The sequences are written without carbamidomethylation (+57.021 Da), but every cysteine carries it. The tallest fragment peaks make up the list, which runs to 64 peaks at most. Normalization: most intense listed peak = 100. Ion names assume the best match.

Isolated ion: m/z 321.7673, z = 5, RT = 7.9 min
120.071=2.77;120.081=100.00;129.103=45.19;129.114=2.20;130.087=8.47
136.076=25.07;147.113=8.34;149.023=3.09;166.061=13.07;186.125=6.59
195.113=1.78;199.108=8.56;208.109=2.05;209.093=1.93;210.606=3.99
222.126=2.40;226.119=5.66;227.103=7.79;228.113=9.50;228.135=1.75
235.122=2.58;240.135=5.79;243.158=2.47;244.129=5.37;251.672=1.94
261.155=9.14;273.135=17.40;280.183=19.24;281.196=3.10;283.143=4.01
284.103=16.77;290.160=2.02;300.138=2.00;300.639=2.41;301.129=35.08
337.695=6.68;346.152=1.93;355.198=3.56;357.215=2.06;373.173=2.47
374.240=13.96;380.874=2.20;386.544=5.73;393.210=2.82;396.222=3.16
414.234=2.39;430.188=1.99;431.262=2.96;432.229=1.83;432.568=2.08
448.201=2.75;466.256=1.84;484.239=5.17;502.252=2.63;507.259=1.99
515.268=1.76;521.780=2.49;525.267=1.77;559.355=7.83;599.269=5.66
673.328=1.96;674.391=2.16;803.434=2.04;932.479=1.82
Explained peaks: 147.11 [y1], 261.16 [y2], 374.24 [y3], 251.67 [y4++], 559.36 [y5], 280.18 [y5++], 674.39 [y6], 337.70 [y6++], 803.43 [y7], 466.26 [y8++], 386.54 [y10+++], 432.23 [y11+++], 448.20 [b3], 129.10 [y1-H2O], 130.09 [y1-NH3], 244.13 [y2-NH3], 357.22 [y3-NH3], 243.16 [y4-NH3++], 393.21 [y7-H2O++], 521.78 [y9-H2O++], 430.19 [b3-H2O], 283.14 [a2], 186.13 [int GK], 199.11 [int PE-CO], 209.09 [int PE-H2O], 227.10 [int PE], 228.14 [int LN], 273.14 [int YH-CO], 301.13 [int YH], 355.20 [int PEK], 373.17 [int KED], 414.23 [int DGKL], 484.24 [int PEKE], 599.27 [int PEKED], 120.08 [imm F], 136.08 [imm Y]
Top candidate: FYHPEKEDGKLNK, probability 0.99
PTMs: none
Error: +0.4 ppm
Bonds covered: 10 of 12
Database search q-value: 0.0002
Protein: Complement C3 (C3, P01024)
Position in protein: 1492-1504
Species: Homo sapiens
Residues whose order the peaks leave open: F1-Y2, P4-E5

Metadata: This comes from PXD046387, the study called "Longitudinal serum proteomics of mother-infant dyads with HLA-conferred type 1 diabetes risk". organism=Homo sapiens. Conditions of this sample: material: serum; clinical group: HLA-conferred type 1 diabetes risk; time: time of delivery. For digestion, trypsin was used. The instrument was Q Exactive HF, and the fragmentation method was HCD.